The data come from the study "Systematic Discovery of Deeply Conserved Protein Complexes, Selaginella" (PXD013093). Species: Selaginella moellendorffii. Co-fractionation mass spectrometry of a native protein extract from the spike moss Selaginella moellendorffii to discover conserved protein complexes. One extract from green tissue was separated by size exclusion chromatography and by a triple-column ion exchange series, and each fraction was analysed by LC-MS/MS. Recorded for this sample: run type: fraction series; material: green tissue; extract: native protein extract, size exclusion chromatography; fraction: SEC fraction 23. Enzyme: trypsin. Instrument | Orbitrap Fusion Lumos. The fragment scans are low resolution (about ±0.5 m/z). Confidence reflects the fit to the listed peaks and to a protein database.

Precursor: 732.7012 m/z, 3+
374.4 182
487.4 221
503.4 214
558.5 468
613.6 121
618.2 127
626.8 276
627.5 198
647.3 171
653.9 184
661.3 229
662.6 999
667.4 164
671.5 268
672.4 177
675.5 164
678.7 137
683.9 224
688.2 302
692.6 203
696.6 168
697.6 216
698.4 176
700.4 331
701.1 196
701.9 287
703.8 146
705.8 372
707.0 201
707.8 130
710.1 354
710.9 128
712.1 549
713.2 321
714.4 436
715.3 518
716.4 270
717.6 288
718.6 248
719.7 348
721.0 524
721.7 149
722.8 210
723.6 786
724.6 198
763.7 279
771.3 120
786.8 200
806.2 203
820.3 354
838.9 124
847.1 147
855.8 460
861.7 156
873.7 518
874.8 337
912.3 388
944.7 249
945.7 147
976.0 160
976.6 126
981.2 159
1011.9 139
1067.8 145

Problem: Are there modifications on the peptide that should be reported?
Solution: Yes, record oxidation on M2.

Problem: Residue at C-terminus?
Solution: It is arginine (R).

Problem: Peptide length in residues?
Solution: Length: 22 residues.

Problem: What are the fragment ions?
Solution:
- 374.4: y3
- 487.4: y4
- 558.5: y5
- 662.6: b14^2
- 671.5: y6
- 705.8: b15^2
- 763.7: b16^2
- 820.3: b17^2
- 855.8: b18^2
- 873.7: y8
- 874.8: y8 iso1
- 912.3: b19^2
- 944.7: y9
- 945.7: y9 iso1
- 976.0: y20^2 or b20^2
- 1011.9: b21^2
- 1067.8: b11

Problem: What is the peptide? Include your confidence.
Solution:
1) VM(ox)VHQPSGGASGQASDIAIQAR	almost certain, 98%

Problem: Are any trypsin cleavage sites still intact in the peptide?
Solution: No missed cleavages.

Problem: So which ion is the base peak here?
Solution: m/z 662.6 = b14^2; the first 14 residues (VMVHQPSGGASGQA), charge 2+.

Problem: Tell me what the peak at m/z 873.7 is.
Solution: The peak at m/z 873.7 is assigned to y8, which represents the last 8 residues (SDIAIQAR), charge 1+.